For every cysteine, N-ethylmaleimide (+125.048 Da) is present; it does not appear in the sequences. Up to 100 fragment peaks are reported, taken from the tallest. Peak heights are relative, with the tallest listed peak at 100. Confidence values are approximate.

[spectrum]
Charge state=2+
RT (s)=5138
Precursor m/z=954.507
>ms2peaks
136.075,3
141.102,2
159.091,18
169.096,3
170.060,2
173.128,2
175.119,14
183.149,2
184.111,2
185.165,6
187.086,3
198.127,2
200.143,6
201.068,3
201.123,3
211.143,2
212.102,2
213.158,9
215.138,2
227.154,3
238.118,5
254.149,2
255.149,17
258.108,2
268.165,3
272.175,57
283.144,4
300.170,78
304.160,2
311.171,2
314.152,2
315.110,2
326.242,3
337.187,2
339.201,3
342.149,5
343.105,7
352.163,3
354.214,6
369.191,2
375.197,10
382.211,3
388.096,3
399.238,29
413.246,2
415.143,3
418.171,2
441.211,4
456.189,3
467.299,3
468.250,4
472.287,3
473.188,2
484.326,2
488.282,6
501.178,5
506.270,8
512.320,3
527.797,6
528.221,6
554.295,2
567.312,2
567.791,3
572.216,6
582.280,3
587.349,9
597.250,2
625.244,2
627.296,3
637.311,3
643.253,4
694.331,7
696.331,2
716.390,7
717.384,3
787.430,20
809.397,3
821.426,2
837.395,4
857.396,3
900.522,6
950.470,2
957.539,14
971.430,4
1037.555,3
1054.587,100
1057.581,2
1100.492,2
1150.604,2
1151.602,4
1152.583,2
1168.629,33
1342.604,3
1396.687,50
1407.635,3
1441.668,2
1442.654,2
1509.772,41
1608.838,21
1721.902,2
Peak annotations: y10 = 1054.587, b2 = 300.170, a2 = 272.175, y12 = 1396.687, y13 = 1509.772, y11 = 1168.629, b3 = 399.238, y14 = 1608.838, y7 = 787.430, immonium W = 159.091, y1 = 175.119, y9 = 957.539, y3 = 375.197, y5 = 587.349, internal LV = 213.158, internal CN = 343.105, y6 = 716.390, internal LV-CO = 185.165, y10++ = 527.797, y4 = 488.282, internal LC = 342.149, y11-NH3 = 1151.602, b6-NH3 = 837.395, internal NPGL = 382.211, y10-NH3 = 1037.555, internal PGL = 268.165, b4 = 512.320, internal LVL = 326.242, internal PGLA = 339.201, internal LCN = 456.189, y2 = 304.160, internal LC-CO = 314.152, internal CN-CO = 315.110, internal NP = 212.102, internal PGLAEV = 567.312, a4 = 484.326
Proposed peptide: WLVLCNPGLAEVIAER 99%
Monoisotopic mass: 1906.9975 Da
Backbone bonds with an ion: 13 of 15
From protein: Glycogen phosphorylase, muscle form (Pygm, P09812)
Taxon: Rattus norvegicus
Precursor neutral mass: 1906.999 Da

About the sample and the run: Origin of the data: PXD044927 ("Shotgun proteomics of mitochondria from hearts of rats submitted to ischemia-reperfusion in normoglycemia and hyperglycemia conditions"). This sample is of Rattus norvegicus origin. Study of how hyperglycemia affects heart sensitivity to ischemia-reperfusion. Isolated rat hearts were perfused ex vivo with normoglycemic or hyperglycemic Krebs-Henseleit buffer and submitted to ischemia-reperfusion, and cardiac mitochondria were analysed by label-free shotgun proteomics. The sample: material: cardiac mitochondria; treatment: ex vivo ischemia-reperfusion; medium: hyperglycemic Krebs-Henseleit buffer. Protease for the digest: trypsin. The instrument in this experiment was Q Exactive HF.